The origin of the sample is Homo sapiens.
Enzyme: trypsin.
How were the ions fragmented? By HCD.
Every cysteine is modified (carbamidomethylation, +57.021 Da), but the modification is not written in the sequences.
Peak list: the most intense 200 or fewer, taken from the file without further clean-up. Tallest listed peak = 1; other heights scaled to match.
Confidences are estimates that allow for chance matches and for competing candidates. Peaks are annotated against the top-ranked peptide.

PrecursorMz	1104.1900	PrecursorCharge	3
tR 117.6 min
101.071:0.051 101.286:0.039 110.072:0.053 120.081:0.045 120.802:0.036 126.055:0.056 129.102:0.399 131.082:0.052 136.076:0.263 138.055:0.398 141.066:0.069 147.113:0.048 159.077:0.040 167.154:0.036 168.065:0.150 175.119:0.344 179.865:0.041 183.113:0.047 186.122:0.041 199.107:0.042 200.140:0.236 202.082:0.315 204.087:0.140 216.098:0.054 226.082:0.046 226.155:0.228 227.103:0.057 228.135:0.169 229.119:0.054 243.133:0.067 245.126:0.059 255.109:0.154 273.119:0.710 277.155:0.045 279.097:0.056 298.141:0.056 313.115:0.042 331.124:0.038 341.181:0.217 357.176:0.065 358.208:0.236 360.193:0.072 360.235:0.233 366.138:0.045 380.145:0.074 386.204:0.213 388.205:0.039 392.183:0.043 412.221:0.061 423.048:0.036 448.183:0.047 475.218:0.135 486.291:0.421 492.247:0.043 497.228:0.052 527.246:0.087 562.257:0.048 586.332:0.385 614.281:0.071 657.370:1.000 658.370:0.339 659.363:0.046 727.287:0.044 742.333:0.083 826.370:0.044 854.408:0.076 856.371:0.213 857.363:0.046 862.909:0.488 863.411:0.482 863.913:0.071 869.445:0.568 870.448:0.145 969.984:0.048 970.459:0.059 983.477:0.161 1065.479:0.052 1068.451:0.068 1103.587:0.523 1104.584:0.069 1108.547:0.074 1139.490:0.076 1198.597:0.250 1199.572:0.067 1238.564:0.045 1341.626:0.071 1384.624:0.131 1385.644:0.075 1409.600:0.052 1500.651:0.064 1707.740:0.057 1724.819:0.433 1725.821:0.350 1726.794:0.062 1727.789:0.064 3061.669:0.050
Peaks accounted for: y1 175.119; y3 360.235; y5 586.332; y6 657.370; y8 869.445; y9 983.477; y9++ 492.247; y11 1198.597; y13 1384.624; y16 1724.819; y16++ 862.909; y18++ 969.984; b2 159.077; b3 273.119; b4 386.204; y16-NH3++ 854.408; y22-NH3++ 1238.564; b2-H2O 141.066; b3-H2O 255.109; b5-H2O 497.228; a2 131.082; a3 245.126; a4 358.208; int. GK 186.122; int. PE-CO 199.107; int. NL-CO 200.140; int. SN 202.082; int. SQ 216.098; int. PK 226.155; int. PE 227.103; int. NL 228.135; int. DL 229.119; int. LE 243.133; int. LY 277.155; int. YD 279.097; int. APE 298.141; int. ENS-H2O 313.115; int. ENS 331.124; int. PKD 341.181; int. NLE 357.176; int. TYD 380.145; int. YDL 392.183; int. PKDA 412.221; int. PKDAD 527.246; int. PKDADS 614.281; imm(Q) 101.071; imm(Y) 136.076; y6 isotope 658.370; y16++ isotope 863.411; y16++ 2nd isotope 863.913; y8 isotope 870.448; y16 isotope 1725.821
Possible peptides:
#1 ASNLENSTYDLYTIPKDADSQNPDAPEGKR selected as M+1, probable
Modifications: none | Chemical formula: C140H217N39O54 | Theoretical neutral mass: 3308.5433 Da | Matched intensity: 69% | Bond coverage: 13 of 29 | Protein: Coatomer subunit alpha (COPA, P53621) | Measured neutral mass: 3309.548 Da (M+1 peak)